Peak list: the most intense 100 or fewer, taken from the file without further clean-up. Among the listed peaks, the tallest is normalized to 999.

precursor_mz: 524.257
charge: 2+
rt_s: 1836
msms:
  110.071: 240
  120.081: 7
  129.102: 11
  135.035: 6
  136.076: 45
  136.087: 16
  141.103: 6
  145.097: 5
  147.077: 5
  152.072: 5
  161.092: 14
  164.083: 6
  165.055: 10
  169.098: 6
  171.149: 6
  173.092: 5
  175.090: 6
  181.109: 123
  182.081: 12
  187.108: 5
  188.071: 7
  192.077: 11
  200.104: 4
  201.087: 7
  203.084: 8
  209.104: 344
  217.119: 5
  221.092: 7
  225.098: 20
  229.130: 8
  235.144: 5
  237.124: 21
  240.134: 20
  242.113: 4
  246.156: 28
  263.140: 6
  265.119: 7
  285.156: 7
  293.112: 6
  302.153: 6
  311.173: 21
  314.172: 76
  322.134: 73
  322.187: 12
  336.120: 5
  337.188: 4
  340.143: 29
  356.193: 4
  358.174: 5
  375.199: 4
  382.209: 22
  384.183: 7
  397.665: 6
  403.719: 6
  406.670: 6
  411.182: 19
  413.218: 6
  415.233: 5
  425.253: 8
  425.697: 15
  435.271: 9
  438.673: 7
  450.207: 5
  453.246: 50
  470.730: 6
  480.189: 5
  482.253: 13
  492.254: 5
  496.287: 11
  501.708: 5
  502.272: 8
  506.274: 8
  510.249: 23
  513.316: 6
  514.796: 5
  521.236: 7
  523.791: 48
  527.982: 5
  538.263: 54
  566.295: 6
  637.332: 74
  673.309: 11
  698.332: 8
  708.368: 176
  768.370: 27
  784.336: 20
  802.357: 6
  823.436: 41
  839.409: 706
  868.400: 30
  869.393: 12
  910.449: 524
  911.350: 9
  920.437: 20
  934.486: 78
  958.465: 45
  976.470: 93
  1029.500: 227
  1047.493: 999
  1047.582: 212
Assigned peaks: y2 at 246.156; y3 at 375.199; y4 at 538.263; y5 at 637.332; y6 at 708.368; y7 at 839.409; y8 at 910.449; b2 at 209.104; b3 at 340.143; b4 at 411.182; b5 at 510.249; b6 at 673.309; b7 at 802.357; b8 at 958.465; y2-17 at 229.130; y3-17 at 358.174; y4-17 at 521.236; b3-18 at 322.134; b8-18^2 at 470.730; a2 at 181.109; a5 at 482.253; AM-28 internal at 175.090; AM internal at 203.084; VY-28 internal at 235.144; VY internal at 263.140; YE-28 internal at 265.119; YE internal at 293.112; MAV internal at 302.153; immonium H at 110.071; immonium Y at 136.076
Assignment: HAMAVYERA (prob. 99%)
Elemental formula: C45H70N14O13S
Monoisotopic mass: 1046.4967 Da
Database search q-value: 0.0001
Neutral mass: 1046.499 Da

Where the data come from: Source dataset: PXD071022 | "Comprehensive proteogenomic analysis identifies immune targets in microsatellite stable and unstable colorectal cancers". Source species: Homo sapiens. Sample conditions: material: primary tumor tissue (colon); clinical group: colorectal adenocarcinoma; extract: HLA class I peptides (W6/32 immunoprecipitation). The samples were not digested with a protease. Spectra were acquired on Orbitrap Ascend.